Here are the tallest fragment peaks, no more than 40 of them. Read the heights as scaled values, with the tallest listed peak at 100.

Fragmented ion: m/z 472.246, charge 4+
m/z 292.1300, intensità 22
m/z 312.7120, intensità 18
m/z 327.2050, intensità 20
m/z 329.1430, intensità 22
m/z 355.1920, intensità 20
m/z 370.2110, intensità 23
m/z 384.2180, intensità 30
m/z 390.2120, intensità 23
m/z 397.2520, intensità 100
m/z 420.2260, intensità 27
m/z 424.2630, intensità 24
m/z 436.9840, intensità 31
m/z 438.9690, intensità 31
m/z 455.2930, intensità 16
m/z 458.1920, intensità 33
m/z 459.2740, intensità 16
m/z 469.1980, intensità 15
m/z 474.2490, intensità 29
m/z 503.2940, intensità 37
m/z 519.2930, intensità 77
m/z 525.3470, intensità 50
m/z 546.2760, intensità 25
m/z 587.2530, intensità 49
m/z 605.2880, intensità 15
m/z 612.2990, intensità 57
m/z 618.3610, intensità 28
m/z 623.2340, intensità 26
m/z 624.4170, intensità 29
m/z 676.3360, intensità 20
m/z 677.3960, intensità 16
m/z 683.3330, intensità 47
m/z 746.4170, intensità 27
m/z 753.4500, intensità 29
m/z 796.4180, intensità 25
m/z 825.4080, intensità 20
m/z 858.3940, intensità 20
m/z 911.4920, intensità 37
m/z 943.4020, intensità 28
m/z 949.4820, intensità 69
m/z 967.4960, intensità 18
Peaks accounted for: 397.2520 (y3+ +HLK) | 525.3470 (y4+ +K) | 624.4170 (y5+ +V) | 312.7120 (y5++) | 753.4500 (y6+ +E) | 390.2120 (y13++++) | 329.1430 (b3+ +[Acetyl]-SQA) | 458.1920 (b4+ +E) | 587.2530 (b5-H2O+)
Match: [Acetyl]-SQAEFEKAAEEVKHLK
Est. probability: 90%
Calculated monoisotopic mass: 1884.9581 Da | Intensity explained: 28% | Backbone bonds with an ion: 6 of 15 | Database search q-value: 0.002 | Protein: Acyl-CoA-binding protein (Cadr_000006694, A0A5N4E7I5) | Order not shown by the fragments: S1-A3, F5-E10, H14-K16

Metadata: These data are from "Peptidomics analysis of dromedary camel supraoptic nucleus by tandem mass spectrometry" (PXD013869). Sample: Camelus dromedarius. Sample details: run type: fraction series; material: supraoptic nucleus; setting: winter; extract: aqueous 2,5-dihydroxybenzoic acid extract, C18 HPLC fraction. A protease was not used on the sample before the peptides were measured. Measured on impact HD.